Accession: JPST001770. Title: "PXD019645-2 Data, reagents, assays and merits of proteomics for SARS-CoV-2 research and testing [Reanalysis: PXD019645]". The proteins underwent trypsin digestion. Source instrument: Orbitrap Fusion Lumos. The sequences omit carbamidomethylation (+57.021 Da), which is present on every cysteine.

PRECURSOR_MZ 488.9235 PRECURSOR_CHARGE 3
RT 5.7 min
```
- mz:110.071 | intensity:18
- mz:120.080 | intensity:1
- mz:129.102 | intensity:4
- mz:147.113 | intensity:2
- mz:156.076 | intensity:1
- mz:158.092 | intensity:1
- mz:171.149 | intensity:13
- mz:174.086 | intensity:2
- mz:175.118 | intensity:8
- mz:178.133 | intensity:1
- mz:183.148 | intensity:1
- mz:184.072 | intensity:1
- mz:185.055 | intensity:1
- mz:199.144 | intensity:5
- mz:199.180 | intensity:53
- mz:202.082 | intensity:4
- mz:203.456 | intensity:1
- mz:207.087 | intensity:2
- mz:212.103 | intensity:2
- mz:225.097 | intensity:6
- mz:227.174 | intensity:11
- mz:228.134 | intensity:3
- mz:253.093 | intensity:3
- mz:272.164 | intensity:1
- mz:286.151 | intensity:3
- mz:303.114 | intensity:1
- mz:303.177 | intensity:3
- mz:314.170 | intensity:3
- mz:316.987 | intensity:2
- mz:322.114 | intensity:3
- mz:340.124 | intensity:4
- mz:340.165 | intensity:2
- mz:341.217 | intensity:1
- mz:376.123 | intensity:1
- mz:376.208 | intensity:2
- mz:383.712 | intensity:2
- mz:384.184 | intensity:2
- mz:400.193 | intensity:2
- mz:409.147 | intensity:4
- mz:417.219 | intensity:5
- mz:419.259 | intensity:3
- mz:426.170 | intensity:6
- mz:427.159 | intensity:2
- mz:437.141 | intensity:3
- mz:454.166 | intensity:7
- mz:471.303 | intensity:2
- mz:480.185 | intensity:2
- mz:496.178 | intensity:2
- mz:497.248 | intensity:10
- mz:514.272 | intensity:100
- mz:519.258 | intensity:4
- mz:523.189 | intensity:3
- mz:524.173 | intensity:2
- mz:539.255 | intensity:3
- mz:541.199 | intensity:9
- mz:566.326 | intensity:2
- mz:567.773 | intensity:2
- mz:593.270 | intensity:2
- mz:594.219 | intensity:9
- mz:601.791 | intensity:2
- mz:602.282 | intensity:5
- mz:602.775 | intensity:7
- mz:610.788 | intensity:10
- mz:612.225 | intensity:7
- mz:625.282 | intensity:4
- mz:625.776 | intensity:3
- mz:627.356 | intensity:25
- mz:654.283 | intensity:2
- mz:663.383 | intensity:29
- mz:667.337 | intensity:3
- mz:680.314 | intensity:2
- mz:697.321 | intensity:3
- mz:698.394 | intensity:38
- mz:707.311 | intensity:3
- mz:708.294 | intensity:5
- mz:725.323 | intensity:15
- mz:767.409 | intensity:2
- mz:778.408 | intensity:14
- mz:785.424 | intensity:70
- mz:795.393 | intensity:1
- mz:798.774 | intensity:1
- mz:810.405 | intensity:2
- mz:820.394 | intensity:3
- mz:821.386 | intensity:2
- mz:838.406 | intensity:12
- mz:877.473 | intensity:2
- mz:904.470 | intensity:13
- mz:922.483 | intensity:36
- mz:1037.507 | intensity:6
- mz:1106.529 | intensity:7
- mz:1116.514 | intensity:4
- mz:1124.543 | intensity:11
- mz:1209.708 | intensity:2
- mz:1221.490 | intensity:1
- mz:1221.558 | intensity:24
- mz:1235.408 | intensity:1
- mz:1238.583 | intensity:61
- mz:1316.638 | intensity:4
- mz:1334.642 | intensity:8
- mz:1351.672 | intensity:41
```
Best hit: LLNSDHSALPNQR (99%)
Modified residues: none; Chemical formula: C61H101N21O21; Calculated monoisotopic mass: 1463.7481 Da; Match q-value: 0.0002; Neutral mass: 1463.749 Da; Order not fixed by the main ion series: none
Matched peaks:
y4 514.272
y7 785.424
y11 1238.583
a2 199.180
y12 1351.672
y6 698.394
y8 922.483
y5 627.356
y11-17 1221.558
H immonium 110.071
y8-18 904.470
b8 838.406
y10 1124.543
b2 227.174
y4-17 497.248
y11-18(2+) 610.788
y1 175.118
y12-17 1334.642
int(NSDH) 454.166
y10-18 1106.529
int(HS) 225.097
y9 1037.507
y3 417.219
int(NS) 202.082
y9(2+) 519.258
int(SDH) 340.124
int(LN) 228.134
y2-17 286.151
y12-18(2+) 667.337
int(DH) 253.093
b8-18 820.394
int(SDH-18) 322.114
y2 303.177
int(SDHS) 427.159
int(PN) 212.103
y3-17 400.193
a8 810.405
y7-18 767.409
b7(2+) 384.184
int(NS-28) 174.086
int(HS-18) 207.087
int(NS-18) 184.072
b3 341.217
y1-17 158.092